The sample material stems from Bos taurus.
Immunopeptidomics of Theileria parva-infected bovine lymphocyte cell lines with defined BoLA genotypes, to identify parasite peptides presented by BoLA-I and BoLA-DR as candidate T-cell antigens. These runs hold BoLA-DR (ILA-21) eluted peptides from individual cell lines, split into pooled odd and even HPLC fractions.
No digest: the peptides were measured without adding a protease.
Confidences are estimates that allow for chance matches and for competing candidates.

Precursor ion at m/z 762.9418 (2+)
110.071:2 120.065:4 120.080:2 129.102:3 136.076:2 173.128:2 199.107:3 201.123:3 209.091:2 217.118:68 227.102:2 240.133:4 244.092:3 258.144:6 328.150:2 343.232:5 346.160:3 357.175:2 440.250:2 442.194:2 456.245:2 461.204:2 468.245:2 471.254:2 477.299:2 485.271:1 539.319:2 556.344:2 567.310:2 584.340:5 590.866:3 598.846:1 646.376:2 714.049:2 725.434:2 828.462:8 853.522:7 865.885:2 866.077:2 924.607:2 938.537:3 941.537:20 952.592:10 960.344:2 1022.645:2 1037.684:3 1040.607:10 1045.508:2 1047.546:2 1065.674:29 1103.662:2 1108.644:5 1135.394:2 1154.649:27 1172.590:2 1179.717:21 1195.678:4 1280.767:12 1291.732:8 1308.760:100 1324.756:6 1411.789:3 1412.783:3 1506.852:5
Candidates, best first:
* ISGLNVLRVINEPT | 0.99
Elemental formula: C67H117N19O21
Precursor mass error: +1.2 ppm
Matched intensity: 85%
Protein's organism: Bos taurus
Precursor neutral mass: 1523.869 Da
Matched peaks:
120.065 → y1
173.128 → a2
199.107 → y2-H2O
201.123 → b2
209.091 → internal EP-H2O
217.118 → y2
227.102 → internal EP
240.133 → b3-H2O
244.092 → internal NE
258.144 → b3
328.150 → y3-H2O
346.160 → y3
357.175 → internal INE
442.194 → y4-H2O
456.245 → internal VINE
468.245 → b5-NH3
485.271 → b5
556.344 → a6
567.310 → b6-NH3
584.340 → b6
646.376 → b12-NH3++
828.462 → y7
853.522 → b8
941.537 → y8
952.592 → b9
1037.684 → a10
1040.607 → y9
1065.674 → b10
1154.649 → y10
1179.717 → b11
1280.767 → a12
1291.732 → b12-NH3
1308.760 → b12
1324.756 → y12
1411.789 → y13
1412.783 → y13 13C